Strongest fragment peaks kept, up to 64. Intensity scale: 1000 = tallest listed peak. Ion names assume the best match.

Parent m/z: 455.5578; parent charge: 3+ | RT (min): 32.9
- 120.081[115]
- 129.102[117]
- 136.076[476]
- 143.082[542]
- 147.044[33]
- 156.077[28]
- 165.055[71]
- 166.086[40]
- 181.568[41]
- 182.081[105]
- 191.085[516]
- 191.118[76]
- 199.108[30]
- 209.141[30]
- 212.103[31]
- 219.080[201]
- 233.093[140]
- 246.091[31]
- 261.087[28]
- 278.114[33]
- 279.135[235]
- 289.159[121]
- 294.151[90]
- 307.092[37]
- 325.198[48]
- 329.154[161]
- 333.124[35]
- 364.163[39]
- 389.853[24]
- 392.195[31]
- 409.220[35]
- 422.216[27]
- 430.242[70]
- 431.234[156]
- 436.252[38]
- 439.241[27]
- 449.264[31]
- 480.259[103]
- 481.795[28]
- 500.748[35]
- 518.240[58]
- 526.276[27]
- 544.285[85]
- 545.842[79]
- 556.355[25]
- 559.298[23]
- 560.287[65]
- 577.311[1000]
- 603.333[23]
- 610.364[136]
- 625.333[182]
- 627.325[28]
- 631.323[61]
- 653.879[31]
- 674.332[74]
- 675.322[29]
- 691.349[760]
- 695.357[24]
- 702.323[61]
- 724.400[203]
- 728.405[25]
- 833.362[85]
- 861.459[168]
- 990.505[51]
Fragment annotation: {"182.081": "y1 +Y", "625.333": "y5", "724.400": "y6 +V", "861.459": "y7 +H", "431.234": "y7++", "990.505": "y8 +E", "544.285": "y9++ +P", "278.114": "b2 +YN", "261.087": "b2-NH3", "364.163": "PEH internal", "430.242": "VSRS internal", "136.076": "Imm-Y"}
Top hit: YNPEHVSRSIY
Match probability: 0.99
Mods: none
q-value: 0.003

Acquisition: The biological material was derived from Homo sapiens. Cleavage enzyme: chymotrypsin. Precursors were fragmented using HCD; instrument: Orbitrap Eclipse.